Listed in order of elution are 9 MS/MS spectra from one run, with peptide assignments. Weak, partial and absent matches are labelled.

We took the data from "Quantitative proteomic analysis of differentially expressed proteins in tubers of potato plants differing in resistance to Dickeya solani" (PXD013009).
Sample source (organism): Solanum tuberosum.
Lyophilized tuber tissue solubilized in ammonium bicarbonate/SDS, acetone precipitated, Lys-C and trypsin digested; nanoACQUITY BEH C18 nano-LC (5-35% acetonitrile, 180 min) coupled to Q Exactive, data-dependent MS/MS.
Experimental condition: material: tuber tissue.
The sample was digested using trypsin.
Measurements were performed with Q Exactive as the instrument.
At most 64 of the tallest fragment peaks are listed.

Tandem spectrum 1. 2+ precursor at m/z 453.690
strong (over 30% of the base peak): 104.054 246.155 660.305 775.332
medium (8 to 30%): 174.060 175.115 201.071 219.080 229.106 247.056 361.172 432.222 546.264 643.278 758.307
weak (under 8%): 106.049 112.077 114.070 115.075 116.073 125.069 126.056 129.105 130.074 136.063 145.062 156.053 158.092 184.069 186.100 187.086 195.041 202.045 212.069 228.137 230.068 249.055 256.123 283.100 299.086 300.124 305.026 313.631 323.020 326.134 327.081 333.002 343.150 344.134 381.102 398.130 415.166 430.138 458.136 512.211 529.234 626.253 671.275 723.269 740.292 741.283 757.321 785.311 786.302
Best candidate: MDNNADAR (high, 95%)
Molecular formula: C33H55N13O15S
Calculated mass: 905.3661 Da
Intensity explained: 63%
Annotated peaks: y2 +AR (246.155) | y4 +AD (432.222) | y5 +N (546.264) | y6 +N (660.305) | y7 +D (775.332) | y1-NH3 (158.092) | y5-NH3 (529.234) | y6-NH3 (643.278) | y7-H2O (757.321) | y7-NH3 (758.307) | b4-NH3 (458.136) | a2 (219.080) | imm(M) (104.054)

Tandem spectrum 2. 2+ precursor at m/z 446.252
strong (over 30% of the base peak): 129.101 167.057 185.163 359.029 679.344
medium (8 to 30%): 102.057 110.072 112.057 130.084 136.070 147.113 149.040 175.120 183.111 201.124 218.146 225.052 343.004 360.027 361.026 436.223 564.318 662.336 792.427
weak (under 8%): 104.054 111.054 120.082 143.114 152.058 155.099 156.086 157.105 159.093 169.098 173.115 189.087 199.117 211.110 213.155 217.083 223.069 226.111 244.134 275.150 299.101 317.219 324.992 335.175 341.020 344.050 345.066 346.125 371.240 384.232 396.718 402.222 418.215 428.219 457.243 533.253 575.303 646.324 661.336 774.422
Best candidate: VLDKTGMK (very high, 99%)
Molecular formula: C38H70N10O12S
Calculated mass: 890.4895 Da
Intensity explained: 30%
Annotated peaks: y1 +K (147.113) | y3 +GM (335.175) | y4 +T (436.223) | y5 +K (564.318) | y6 +D (679.344) | y7 +L (792.427) | y7++ (396.718) | y1-H2O (129.101) | y4-H2O (418.215) | y6-H2O (661.336) | y7-H2O (774.422) | a2 (185.163) | imm(M) (104.054)

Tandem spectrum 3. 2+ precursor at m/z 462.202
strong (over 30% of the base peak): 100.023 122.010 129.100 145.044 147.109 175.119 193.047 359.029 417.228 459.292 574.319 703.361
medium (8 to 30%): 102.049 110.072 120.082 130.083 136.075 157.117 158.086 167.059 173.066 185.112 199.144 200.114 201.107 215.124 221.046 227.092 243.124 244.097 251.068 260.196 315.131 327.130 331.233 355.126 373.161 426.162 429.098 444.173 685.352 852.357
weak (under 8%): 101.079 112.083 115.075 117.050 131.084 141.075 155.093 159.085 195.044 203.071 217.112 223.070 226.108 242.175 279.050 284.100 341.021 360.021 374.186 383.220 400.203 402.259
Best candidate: AC(mmts)EDGAALK (very high, 98%)
Molecular formula: C36H62N10O14S2
Calculated mass: 922.3888 Da
Intensity explained: 25%
Annotated peaks: y2 +LK (260.196) | y3 +A (331.233) | y5 +GA (459.292) | y6 +D (574.319) | y7 +E (703.361) | y8 +C(mmts) (852.357) | y7-H2O (685.352) | a2 (193.047) | int. DGAA (315.131)

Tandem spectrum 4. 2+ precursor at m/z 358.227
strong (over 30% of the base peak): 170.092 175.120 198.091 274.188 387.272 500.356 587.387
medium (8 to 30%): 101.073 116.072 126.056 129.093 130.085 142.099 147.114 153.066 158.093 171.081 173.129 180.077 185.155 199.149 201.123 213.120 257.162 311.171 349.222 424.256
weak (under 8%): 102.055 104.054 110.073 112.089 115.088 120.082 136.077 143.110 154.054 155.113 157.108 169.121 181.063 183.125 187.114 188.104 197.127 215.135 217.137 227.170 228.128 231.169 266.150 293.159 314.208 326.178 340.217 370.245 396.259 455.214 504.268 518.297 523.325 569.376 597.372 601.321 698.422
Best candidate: no confident match

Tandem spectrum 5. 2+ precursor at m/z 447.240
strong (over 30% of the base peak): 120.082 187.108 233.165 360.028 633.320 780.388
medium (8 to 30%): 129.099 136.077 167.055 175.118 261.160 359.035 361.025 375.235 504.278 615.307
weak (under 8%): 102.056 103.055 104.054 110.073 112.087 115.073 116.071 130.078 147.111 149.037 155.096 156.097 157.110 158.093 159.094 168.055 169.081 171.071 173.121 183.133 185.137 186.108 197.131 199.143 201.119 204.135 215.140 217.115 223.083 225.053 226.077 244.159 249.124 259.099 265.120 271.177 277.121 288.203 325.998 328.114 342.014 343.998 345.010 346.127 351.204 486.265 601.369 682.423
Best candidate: LFEESLR (very high, 98%)
Molecular formula: C40H64N10O13
Calculated mass: 892.4654 Da
Intensity explained: 61%
Taxon: Solanum tuberosum
Annotated peaks: y1 +R (175.118) | y2 +L (288.203) | y3 +S (375.235) | y4 +E (504.278) | y5 +E (633.320) | y6 +F (780.388) | b2 +LF (261.160) | y1-H2O (157.110) | y1-NH3 (158.093) | y2-NH3 (271.177) | y4-H2O (486.265) | y5-H2O (615.307) | a2 (233.165) | int. FE-CO (249.124) | int. FE (277.121) | int. EES-H2O (328.114) | int. EES (346.127) | imm(E) (102.056) | imm(R-NH3) (112.087) | imm(F) (120.082) | y1-NH3 M+1 (159.094)

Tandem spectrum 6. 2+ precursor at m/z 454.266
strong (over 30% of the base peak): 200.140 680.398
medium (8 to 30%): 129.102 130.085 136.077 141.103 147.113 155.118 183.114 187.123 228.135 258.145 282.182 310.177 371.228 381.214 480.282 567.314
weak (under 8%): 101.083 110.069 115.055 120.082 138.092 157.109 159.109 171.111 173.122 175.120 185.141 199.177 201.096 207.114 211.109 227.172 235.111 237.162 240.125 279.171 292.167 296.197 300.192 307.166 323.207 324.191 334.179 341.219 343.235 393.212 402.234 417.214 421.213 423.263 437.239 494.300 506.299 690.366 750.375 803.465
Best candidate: no peptide assigned

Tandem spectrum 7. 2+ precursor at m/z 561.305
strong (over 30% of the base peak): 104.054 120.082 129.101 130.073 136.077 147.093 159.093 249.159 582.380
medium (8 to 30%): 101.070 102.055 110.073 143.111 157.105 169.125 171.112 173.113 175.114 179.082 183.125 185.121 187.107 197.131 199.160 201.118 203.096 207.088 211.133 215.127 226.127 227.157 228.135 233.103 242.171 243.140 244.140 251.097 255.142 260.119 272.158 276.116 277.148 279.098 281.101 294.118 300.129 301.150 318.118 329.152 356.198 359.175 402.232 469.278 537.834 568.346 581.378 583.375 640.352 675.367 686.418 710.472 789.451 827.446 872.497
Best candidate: KM(ox)PVFLQDK (low, 40%); alternatively TVSANQFQVK (very low, 20%); alternatively none of these (low, 40%)
More than one sequence is compatible with the scan.
Annotated peaks (first sequence): y1-H2O (129.101) | y4-H2O++ (243.140) | imm(Q) (101.070) | imm(M) (104.054) | imm(F) (120.082)

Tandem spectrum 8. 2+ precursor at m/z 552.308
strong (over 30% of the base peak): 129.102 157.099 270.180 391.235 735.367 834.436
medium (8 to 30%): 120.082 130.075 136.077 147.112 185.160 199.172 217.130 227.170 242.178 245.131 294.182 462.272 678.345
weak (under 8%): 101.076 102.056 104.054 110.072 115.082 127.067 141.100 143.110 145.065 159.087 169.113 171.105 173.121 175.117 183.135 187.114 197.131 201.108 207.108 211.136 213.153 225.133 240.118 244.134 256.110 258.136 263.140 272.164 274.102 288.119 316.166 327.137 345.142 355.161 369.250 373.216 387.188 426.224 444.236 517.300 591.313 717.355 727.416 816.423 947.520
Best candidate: VGIEISNPFK (low, 55%); alternatively none of these (low, 45%)
Annotated peaks: y1 +K (147.112) | y2 +F (294.182) | y3 +P (391.235) | y7 (834.436) | y8 +I (947.520) | b2 +VG (157.099) | b3 +I (270.180) | y7-H2O (816.423) | a2 (129.102) | int. PF (245.131) | imm(E) (102.056) | imm(F) (120.082)

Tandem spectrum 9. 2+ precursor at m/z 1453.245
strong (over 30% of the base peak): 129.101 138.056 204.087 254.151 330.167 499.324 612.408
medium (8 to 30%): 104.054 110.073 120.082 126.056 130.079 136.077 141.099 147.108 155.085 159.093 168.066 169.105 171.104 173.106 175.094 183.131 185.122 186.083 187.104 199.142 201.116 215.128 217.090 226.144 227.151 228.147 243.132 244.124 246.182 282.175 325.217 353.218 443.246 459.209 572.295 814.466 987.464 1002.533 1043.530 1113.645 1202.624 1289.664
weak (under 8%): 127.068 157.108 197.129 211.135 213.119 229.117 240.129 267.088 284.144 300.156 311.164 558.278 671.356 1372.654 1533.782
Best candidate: TDLIEVDKETLDMLSSLGMSDLPGVVK (very high, 98%)
Molecular formula: C125H213N29O45S2
Calculated mass: 2904.4712 Da
Intensity explained: 43%
Taxon: Solanum tuberosum
Annotated peaks: y2 +VK (246.182) | y5 +PGV (499.324) | y6 +L (612.408) | y8 +SD (814.466) | y10 +GM (1002.533) | y12 +SL (1202.624) | y13 +S (1289.664) | y15 +ML (1533.782) | b3 +TDL (330.167) | b4 +I (443.246) | b5 +E (572.295) | b6 +V (671.356) | b9 +DKE (1043.530) | y1-H2O (129.101) | int. PGV (254.151) | int. PGVV (353.218) | int. ETLD (459.209) | imm(M) (104.054)